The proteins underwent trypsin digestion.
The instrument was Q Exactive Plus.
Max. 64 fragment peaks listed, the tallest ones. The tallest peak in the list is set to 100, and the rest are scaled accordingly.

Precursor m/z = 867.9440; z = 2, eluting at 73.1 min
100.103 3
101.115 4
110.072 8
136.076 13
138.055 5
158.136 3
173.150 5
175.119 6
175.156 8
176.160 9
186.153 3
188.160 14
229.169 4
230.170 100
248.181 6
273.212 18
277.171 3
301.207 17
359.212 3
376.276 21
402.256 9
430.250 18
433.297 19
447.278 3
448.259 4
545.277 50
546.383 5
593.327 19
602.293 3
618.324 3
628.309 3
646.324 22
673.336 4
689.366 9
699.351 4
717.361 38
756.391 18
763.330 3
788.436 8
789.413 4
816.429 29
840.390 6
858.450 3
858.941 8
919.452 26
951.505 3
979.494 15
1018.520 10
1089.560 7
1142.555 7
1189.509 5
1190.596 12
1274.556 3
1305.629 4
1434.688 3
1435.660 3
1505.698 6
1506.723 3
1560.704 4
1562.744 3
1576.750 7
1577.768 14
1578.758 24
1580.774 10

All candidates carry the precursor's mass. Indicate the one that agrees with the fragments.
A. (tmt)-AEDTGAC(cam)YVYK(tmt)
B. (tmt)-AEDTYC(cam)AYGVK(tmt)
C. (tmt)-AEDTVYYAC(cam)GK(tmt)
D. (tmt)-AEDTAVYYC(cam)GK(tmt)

(tmt)-AEDTAVYYC(cam)GK(tmt), choice D. The b and y ions that match come to 9 for A, 9 for B, 12 for C and 17 for D.

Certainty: firm, 99%
What each peak is: imm Y = 136.076, tag ion = 230.170, a1 = 273.212, b1 = 301.207, y1 = 376.276, a2 = 402.256, b2 = 430.250, y2 = 433.297, b3 = 545.277, y3 = 593.327, b4-H2O = 628.309, b4 = 646.324, a5 = 689.366, b5-H2O = 699.351, b5 = 717.361, y4 = 756.391, a6 = 788.436, b6 = 816.429, precursor-H2O^2 = 858.941, y5 = 919.452, a7 = 951.505, b7 = 979.494, y6 = 1018.520, y7 = 1089.560, b8 = 1142.555, y9 = 1305.629, y10 = 1434.688